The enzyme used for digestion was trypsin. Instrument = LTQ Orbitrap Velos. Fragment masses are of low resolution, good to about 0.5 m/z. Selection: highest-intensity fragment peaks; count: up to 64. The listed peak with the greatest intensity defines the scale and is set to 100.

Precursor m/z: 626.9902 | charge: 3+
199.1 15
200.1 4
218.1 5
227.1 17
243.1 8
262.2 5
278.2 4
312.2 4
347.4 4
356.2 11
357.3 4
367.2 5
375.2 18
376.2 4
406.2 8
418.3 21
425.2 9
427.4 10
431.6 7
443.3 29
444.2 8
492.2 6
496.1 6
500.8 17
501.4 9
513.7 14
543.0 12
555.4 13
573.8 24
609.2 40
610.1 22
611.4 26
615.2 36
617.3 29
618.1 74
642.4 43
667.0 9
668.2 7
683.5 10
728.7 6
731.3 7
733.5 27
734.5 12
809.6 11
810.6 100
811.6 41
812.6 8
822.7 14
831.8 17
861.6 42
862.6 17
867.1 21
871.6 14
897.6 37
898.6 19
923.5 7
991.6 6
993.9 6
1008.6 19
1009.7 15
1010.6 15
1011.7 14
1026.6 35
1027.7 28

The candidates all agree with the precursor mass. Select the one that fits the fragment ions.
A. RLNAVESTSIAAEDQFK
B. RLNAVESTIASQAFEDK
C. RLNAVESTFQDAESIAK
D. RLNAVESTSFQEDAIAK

C

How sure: firm, 99%
Explained peaks:
mz,ion
218.1,y2
418.3,y4
733.5,y7
861.6,y8
431.6,y8++
1008.6,y9
555.4,y10++
683.5,b6
871.6,b8
573.8,b10++
667.0,b12++
731.3,b13++
831.8,b15++
867.1,b16++
991.6,y9-NH3
822.7,b15-H2O++
356.2,a3
427.4,a4 or b8-H2O++
734.5,y7 13C
862.6,y8 13C
1009.7,y9 13C